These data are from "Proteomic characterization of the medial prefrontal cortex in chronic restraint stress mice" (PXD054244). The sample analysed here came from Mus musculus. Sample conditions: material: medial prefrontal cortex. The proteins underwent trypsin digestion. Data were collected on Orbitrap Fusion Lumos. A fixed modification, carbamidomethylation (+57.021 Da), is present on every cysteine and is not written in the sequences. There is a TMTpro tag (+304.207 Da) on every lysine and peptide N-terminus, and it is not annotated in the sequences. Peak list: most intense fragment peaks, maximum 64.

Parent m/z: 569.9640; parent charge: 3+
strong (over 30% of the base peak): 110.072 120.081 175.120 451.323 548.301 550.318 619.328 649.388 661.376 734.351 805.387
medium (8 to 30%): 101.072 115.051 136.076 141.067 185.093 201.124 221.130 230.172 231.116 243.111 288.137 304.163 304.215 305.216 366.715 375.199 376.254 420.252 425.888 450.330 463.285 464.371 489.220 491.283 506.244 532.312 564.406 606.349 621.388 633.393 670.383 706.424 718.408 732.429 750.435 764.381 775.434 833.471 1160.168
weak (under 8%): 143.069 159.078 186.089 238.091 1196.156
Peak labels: [(175.120, "y1"), (304.163, "y2"), (375.199, "y3"), (506.244, "y4"), (619.328, "y5"), (734.351, "y6"), (805.387, "y7"), (376.254, "b1"), (491.283, "b2"), (548.301, "b3"), (661.376, "b4"), (718.408, "b5"), (775.434, "b6"), (489.220, "y4-NH3"), (463.285, "a2"), (633.393, "a4"), (243.111, "int. GGQ"), (101.072, "Imm-Q"), (305.216, "cleaved tag")]
Candidates, best first:
1) ADGLGGQADLMAER, probability 99%
Chemical formula: C64[13C]7H119N19[15N]2O25S
Theoretical neutral mass: 1706.8582 Da
Mass error: +7.0 ppm
Matched intensity: 45%
Bond coverage: 13 of 13
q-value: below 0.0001
Protein: Synaptic vesicle glycoprotein 2B (Sv2b, Q8BG39)
Location: 71-84
Protein's organism: Mus musculus